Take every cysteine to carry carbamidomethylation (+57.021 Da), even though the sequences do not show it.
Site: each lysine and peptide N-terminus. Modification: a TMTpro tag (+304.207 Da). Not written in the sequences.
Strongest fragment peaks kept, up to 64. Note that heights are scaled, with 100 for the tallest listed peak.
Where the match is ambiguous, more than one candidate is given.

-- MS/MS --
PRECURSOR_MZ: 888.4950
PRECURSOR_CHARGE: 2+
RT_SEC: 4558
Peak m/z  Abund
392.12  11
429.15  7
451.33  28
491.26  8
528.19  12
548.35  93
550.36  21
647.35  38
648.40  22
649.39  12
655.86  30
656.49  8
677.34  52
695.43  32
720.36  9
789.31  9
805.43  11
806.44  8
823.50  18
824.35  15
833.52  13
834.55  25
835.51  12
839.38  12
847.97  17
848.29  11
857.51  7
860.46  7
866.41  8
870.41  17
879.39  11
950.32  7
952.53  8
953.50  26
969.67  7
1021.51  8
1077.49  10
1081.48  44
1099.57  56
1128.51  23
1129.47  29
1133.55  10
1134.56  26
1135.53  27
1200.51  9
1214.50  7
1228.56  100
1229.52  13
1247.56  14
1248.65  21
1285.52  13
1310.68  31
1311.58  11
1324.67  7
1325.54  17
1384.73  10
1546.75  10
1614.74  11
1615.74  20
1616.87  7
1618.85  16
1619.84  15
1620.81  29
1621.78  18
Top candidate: SVADFEQFPK, 99%
Modified residues: only the fixed ones; Formula: C70[13C]14H128N14[15N]4O23; Error: +0.2 ppm; Explained intensity: 47%; Bond coverage: 9 of 9; Precursor neutral mass: 1774.975 Da; Stretches of unproven order: none
Ion assignments: {"451.33": "y1 +K", "548.35": "y2 +P", "695.43": "y3 +F", "823.50": "y4 +Q", "952.53": "y5 +E", "1099.57": "y6 +F", "550.36": "y6++", "1214.50": "y7 +D", "1285.52": "y8 +A", "1384.73": "y9 +V", "392.12": "b1 +S", "491.26": "b2 +V", "677.34": "b4 +AD", "953.50": "b6 +FE", "1081.48": "b7 +Q", "1228.56": "b8 +F", "1325.54": "b9 +P", "805.43": "y4-H2O", "879.39": "p-H2O++", "1229.52": "b8 M+1"}

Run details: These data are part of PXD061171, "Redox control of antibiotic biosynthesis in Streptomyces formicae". Species of origin: Streptomyces formicae. Digestion protease: trypsin. Spectra from Orbitrap Eclipse, fragmentation method CID. Low-resolution MS/MS; allow 0.5 m/z on fragment masses.